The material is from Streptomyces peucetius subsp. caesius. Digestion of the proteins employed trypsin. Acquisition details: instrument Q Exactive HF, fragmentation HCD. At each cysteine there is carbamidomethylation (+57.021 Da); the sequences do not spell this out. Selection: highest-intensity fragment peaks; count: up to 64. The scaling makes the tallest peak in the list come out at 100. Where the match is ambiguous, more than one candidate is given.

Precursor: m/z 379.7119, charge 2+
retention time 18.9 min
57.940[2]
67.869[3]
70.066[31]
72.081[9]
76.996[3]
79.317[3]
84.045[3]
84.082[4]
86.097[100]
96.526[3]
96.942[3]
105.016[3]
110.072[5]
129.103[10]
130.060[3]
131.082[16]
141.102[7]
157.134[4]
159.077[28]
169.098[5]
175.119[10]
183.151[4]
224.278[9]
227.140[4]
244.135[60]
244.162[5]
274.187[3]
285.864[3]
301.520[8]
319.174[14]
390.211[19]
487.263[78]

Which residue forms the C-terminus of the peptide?
Arginine [R].

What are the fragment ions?
70.07: P immonium | 86.10: L/I immonium | 131.08: a2 | 141.10: internal PA-CO | 159.08: b2 | 169.10: internal PA | 175.12: y1 | 244.14: y5(2+) | 319.17: y3 | 390.21: y4 | 487.26: y5

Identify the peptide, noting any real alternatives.
SALPASGR
P(correct): 0.98